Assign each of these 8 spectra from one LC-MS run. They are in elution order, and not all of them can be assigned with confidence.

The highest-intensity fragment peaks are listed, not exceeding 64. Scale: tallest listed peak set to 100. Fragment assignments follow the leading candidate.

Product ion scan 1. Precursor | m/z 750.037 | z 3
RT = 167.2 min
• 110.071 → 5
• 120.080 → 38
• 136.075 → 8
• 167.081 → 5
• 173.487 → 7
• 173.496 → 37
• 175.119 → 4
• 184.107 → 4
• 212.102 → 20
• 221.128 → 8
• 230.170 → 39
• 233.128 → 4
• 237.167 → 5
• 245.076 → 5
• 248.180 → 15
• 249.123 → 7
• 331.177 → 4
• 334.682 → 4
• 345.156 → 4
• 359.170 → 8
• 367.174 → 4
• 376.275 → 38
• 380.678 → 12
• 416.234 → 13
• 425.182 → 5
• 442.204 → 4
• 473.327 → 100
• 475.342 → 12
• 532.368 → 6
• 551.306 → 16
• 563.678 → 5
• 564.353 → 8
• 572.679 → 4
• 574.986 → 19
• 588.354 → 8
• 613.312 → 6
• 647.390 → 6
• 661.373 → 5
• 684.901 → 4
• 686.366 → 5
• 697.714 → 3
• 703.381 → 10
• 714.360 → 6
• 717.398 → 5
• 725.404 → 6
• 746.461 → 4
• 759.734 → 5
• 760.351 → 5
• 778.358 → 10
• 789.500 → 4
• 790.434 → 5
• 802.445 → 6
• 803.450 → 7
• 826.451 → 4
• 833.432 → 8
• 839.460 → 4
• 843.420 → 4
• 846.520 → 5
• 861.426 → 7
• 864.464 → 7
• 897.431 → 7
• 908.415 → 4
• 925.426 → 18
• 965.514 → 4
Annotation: 376.275 y1 +K[+229.1629], 473.327 y2 +P, 237.167 y2++, 588.354 y3 +D, 717.398 y4 +E, 864.464 y5 +F, 965.514 y6 +T, 843.420 y12++, 416.234 b2 +[+229.1629]-AD, 778.358 b5 +M[+15.9949]NT, 925.426 b6 +F, 613.312 b4-CH4SO, 714.360 b5-CH4SO, 760.351 b5-H2O, 861.426 b6-CH4SO, 897.431 a6, 359.170 internal-FPN, 120.080 imm F, 230.170 whole tag
Best match: [+229.1629]-ADM[+15.9949]NTFPNFTFEDPK[+229.1629] (near certain)
Matched intensity: 50%; Taxon: Sus scrofa

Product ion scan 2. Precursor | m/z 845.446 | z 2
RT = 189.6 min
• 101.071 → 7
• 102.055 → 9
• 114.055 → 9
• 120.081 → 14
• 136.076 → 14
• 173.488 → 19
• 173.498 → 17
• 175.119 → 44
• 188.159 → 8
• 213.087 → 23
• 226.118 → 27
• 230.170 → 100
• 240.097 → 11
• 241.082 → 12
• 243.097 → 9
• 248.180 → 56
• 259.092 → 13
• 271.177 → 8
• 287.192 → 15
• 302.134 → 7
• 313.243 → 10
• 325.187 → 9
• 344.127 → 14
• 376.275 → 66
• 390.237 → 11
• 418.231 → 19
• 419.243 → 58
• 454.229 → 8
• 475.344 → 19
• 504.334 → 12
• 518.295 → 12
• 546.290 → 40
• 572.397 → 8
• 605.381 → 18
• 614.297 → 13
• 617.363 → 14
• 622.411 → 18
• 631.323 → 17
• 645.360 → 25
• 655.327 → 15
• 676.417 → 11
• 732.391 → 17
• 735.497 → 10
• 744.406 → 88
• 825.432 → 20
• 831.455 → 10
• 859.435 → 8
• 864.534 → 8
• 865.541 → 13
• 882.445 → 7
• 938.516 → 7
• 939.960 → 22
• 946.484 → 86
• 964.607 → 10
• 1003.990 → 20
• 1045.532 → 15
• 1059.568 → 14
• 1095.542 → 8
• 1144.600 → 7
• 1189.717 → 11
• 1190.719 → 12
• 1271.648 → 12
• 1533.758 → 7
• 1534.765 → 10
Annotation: 175.119 y1 +R, 419.243 y3 +ML, 631.323 y5 +PD, 744.406 y6 +I, 859.435 y7 +D, 1045.532 y9 +SV, 1144.600 y10 +V, 287.192 b1 +[+229.1629]-G, 418.231 b2 +M, 546.290 b3 +Q, 645.360 b4 +V, 732.391 b5 +S, 831.455 b6 +V, 946.484 b7 +D, 1059.568 b8 +I, 1271.648 b10 +PD, 271.177 y2-NH3, 614.297 y5-NH3, 390.237 a2, 518.295 a3, 617.363 a4, 213.087 internal-PD, 302.134 internal-SVD, 344.127 internal-PDM, 101.071 imm Q, 230.170 whole tag
Best match: [+229.1629]-GMQVSVDIPDMLR (near certain)
Matched intensity: 54%

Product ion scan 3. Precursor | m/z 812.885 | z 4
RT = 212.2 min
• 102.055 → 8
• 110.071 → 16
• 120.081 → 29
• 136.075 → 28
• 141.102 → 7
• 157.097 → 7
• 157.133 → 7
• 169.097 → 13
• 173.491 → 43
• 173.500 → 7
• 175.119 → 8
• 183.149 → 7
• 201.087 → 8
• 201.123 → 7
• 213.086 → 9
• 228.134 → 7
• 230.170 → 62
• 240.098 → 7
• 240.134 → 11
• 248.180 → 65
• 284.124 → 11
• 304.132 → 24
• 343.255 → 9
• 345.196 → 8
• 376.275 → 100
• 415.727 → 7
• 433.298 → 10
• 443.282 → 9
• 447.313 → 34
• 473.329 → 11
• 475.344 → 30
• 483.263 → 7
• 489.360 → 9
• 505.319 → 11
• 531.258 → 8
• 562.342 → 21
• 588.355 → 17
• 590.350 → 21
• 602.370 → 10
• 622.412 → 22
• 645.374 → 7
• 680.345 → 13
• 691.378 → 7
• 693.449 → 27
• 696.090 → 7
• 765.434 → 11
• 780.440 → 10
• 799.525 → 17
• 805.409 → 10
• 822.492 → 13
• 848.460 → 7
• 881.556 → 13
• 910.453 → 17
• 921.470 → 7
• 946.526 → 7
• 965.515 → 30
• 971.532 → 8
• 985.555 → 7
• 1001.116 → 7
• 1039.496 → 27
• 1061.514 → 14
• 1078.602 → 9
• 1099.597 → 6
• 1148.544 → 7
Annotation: 376.275 y1 +K[+229.1629], 447.313 y2 +A, 562.342 y3 +D, 680.345 b4, 910.453 b6 +MV, 1039.496 b7 +E, 645.374 y4-CH4SO, 805.409 y5-CH4SO, 228.134 internal-GAV, 304.132 internal-ATM, 102.055 imm E, 136.075 imm Y, 230.170 whole tag
Best match: [+229.1629]-YDATMVEINPMVEDSDGAVLC[+57.0215]M[+15.9949]DAK[+229.1629] (toss-up) / [+229.1629]-YDATMVEINPM[+15.9949]VEDSDGAVLC[+57.0215]MDAK[+229.1629] (long shot)
Too few site-determining ions to place the modification firmly.
Taxon: Sus scrofa

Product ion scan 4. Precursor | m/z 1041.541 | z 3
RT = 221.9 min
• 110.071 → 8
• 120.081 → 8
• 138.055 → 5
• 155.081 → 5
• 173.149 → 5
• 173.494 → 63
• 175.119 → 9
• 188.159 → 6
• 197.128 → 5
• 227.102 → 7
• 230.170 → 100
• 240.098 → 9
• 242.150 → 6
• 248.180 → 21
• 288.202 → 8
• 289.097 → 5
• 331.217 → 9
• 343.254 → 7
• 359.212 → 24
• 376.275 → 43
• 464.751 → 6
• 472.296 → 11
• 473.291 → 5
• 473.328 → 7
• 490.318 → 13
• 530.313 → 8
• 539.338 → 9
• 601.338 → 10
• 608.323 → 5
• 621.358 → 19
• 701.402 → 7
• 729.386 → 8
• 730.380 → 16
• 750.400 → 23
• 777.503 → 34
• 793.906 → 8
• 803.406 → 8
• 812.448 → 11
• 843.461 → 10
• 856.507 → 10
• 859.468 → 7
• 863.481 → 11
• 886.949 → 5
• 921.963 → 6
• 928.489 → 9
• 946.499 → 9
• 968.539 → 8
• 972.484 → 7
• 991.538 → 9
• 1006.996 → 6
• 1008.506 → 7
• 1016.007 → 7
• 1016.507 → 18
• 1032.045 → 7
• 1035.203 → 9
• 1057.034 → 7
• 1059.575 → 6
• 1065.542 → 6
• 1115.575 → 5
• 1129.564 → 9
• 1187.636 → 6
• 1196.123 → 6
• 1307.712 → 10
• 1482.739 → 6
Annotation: 376.275 y1 +K[+229.1629], 490.318 y2 +N, 359.212 b1 +[+229.1629]-E, 472.296 b2 +L, 601.338 b3 +E, 730.380 b4 +E, 843.461 b5 +I, 608.323 b8++ +SER, 729.386 b10++ +LE, 793.906 b11++ +E, 921.963 b15++, 473.291 y2-NH3, 331.217 a1, 230.170 whole tag
Best match: [+229.1629]-ELEEISERLEEAGGASSVQIEM[+15.9949]NK[+229.1629] (very likely)
Matched intensity: 35%; Taxon: Sus scrofa

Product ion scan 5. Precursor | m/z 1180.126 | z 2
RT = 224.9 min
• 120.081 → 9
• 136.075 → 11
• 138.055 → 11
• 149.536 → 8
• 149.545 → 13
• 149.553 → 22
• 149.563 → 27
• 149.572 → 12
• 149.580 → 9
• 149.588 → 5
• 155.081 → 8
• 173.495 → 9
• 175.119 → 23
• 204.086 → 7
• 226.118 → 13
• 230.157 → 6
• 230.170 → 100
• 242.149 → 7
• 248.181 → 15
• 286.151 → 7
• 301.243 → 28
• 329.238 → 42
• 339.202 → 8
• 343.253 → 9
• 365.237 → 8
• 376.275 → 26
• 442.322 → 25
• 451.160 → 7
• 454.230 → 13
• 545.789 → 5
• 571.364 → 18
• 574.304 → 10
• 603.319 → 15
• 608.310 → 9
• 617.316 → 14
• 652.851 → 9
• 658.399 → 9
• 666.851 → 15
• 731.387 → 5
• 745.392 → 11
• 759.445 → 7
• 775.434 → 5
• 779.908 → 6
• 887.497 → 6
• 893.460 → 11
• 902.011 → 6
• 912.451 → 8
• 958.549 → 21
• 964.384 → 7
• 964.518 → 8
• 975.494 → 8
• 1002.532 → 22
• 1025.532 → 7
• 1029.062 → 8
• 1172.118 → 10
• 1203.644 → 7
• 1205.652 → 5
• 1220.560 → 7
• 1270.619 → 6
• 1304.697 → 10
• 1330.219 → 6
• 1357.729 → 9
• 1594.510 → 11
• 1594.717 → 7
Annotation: 175.119 y1 +R, 958.549 y9, 1357.729 y13, 329.238 b1 +[+229.1629]-V, 442.322 b2 +I, 571.364 b3 +E, 658.399 b4 +S, 759.445 b5 +T, 887.497 b6 +Q, 1002.532 b7 +D, 286.151 y2-NH3, 301.243 a1, 242.149 internal-LAG, 230.170 whole tag
Best match: [+229.1629]-VIESTQDLGNDLAGVMALQR (very likely)
Matched intensity: 40%

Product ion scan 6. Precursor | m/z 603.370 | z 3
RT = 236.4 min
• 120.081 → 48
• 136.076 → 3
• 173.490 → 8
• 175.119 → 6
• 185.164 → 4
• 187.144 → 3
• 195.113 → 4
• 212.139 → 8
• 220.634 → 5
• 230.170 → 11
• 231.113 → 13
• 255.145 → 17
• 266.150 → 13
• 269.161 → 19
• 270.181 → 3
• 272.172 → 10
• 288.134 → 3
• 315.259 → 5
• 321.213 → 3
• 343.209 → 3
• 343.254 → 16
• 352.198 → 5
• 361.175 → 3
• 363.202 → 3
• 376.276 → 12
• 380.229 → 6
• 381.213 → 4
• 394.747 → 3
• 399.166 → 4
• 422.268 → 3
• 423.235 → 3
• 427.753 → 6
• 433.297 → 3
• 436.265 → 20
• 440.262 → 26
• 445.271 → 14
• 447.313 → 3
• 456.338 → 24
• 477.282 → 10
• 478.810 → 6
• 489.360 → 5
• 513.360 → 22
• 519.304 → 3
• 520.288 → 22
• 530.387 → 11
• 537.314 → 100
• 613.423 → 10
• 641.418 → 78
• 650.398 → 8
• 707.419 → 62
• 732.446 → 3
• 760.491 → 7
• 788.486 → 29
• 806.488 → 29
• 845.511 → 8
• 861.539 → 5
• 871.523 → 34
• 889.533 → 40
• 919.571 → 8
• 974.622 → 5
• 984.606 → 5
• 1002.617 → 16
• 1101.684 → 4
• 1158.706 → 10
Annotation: 175.119 y1 +R, 272.172 y2 +P, 343.209 y3 +A, 440.262 y4 +P, 220.634 y4++, 537.314 y5 +P, 269.161 y5++, 650.398 y6 +I, 707.419 y7 +G, 806.488 y8 +V, 919.571 y9 +L, 343.254 b1 +[+229.1629]-L, 456.338 b2 +L, 513.360 b3 +G, 641.418 b4 +Q, 788.486 b5 +F, 889.533 b6 +T, 1002.617 b7 +L, 1101.684 b8 +V, 1158.706 b9 +G, 255.145 y2-NH3, 423.235 y4-NH3, 520.288 y5-NH3, 871.523 b6-H2O, 984.606 b7-H2O, 315.259 a1, 613.423 a4, 760.491 a5, 861.539 a6, 974.622 a7, 195.113 internal-PP, 266.150 internal-PPA, 270.181 internal-LVG, 363.202 internal-PPAP, 120.081 imm F, 230.170 whole tag
Best match: [+229.1629]-LLGQFTLVGIPPAPR (near certain)
Matched intensity: 80%

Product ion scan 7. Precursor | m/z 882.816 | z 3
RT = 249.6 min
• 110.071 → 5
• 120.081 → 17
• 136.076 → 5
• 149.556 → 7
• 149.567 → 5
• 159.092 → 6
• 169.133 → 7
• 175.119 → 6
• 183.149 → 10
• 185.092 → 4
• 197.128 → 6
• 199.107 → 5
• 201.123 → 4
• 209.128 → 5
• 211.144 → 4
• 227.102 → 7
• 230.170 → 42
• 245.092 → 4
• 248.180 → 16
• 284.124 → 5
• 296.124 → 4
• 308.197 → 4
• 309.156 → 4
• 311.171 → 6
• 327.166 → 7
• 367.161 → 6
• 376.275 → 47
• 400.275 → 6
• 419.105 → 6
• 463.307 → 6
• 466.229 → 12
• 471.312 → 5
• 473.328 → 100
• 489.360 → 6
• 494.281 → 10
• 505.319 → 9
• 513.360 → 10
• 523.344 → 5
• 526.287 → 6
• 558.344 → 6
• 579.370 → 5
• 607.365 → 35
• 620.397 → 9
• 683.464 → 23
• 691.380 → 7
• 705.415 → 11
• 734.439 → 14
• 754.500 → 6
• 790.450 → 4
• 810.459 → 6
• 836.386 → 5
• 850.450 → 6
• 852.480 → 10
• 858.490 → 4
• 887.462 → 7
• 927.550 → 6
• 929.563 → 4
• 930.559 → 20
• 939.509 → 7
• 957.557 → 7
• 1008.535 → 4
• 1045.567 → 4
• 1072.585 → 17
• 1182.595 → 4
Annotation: 376.275 y1 +K[+229.1629], 505.319 y2 +E, 691.380 y4 +AD, 790.450 y5 +V, 400.275 b2 +[+229.1629]-LG, 513.360 b3 +I, 927.550 b7, 230.170 whole tag
Best match: [+229.1629]-LGIPMSVLM[+15.9949]GANIANEVADEK[+229.1629] (likely) / [+229.1629]-LGIPM[+15.9949]SVLMGANIANEVADEK[+229.1629] (long shot)
Too few site-determining ions to place the modification firmly.

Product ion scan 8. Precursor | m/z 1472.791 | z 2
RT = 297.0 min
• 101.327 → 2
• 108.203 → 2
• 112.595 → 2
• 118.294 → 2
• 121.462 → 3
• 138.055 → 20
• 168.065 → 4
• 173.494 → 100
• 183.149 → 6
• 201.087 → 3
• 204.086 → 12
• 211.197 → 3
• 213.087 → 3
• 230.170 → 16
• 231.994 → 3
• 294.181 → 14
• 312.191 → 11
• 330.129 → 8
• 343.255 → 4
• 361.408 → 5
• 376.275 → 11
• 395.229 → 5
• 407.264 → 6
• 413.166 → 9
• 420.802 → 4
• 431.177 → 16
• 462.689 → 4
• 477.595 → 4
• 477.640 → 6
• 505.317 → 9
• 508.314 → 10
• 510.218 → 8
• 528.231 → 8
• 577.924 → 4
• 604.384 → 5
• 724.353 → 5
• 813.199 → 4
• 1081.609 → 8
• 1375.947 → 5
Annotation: 376.275 y1 +K[+229.1629], 505.317 y2 +E, 604.384 y3 +V, 1081.609 y7, 201.087 b2 +[+42.0106]-SA, 330.129 b3 +E, 431.177 b4 +T, 528.231 b5 +P, 413.166 b4-H2O, 510.218 b5-H2O, 724.353 b7-H2O, 294.181 internal-TPI-H2O, 312.191 internal-TPI, 230.170 whole tag
Best match: [+42.0106]-SAETPITLTINPQDLQVQTFTVEK[+229.1629] (very likely)
Matched intensity: 37%

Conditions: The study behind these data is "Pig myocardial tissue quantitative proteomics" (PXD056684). Sample: Sus scrofa domesticus. Myocardial proteins were digested with trypsin on 30K filters and labelled with TMT10plex. Peptides were separated on a 50 cm C18 nano-column with a 300 min gradient and analysed on an Orbitrap Fusion by DDA with HCD fragmentation. Conditions of this sample: strain: Large White; material: myocardial tissue. enzyme=trypsin. The fragmentation method was HCD, and the measurements were made on Orbitrap Fusion.